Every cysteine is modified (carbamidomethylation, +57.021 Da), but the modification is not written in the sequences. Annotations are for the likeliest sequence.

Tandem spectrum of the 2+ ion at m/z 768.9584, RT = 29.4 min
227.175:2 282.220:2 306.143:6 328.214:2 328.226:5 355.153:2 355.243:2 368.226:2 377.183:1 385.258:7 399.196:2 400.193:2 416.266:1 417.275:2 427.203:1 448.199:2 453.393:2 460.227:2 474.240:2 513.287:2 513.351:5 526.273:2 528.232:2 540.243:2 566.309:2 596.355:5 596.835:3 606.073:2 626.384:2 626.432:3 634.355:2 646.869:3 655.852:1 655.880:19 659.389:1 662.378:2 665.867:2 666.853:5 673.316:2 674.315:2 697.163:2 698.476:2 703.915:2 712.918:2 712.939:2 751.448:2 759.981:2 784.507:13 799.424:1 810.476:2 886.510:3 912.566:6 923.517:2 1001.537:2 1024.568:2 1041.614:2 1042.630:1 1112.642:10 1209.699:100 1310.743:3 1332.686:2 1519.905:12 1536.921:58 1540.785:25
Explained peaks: 385.258 y3; 513.351 y4; 626.432 y5; 784.507 y7; 912.566 y8; 1041.614 y9; 1112.642 y10; 1209.699 y11; 1310.743 y12; 655.880 y12(2+); 227.175 b2; 328.226 b3; 1024.568 b10; 368.226 y3-NH3; 596.355 y11-H2O(2+); 596.835 y11-NH3(2+); 646.869 y12-H2O(2+); 703.915 y13-NH3(2+); 1536.921 p
Best candidate: LLTPAEQSAIKPLR
Conf.: secure
Competing matches: none close
Modified residues: none | Calculated monoisotopic mass: 1535.9035 Da | Share of listed intensity explained: 67% | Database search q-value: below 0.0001 | Species: Brucella abortus | Order not shown by the fragments: S8-A9, P12-R14

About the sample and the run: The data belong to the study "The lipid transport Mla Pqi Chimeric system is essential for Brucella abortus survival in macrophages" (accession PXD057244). The origin of the sample is Brucella abortus. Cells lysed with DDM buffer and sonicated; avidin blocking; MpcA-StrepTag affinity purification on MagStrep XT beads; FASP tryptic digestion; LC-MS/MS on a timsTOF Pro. Experimental condition: material: cell lysate; extract: Strep-tag affinity pull-down of MpcA (MagStrep XT beads). Digested with trypsin. Which instrument? timsTOF Pro.